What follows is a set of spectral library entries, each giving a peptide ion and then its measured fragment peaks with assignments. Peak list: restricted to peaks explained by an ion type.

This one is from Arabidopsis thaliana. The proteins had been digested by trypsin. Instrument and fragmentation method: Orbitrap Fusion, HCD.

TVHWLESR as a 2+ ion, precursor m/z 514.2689
84.044 [6] "Imm-E-H2O"
86.096 [11] "Imm-L/I"
102.055 [7] "Imm-E"
110.071 [74] "Imm-H"
158.092 [6] "y1-NH3"
173.128 [43] "a2"
175.119 [26] "y1"
201.123 [6] "b2"
262.151 [29] "y2"
296.150 [13] "internal HW-CO"
320.170 [10] "b3-H2O"
324.145 [15] "internal HW"
338.182 [29] "b3"
391.192 [6] "y3"
414.211 [96] "y6(2+)"
504.277 [44] "y4"
690.355 [100] "y5"
827.413 [38] "y6"
Confidence: firm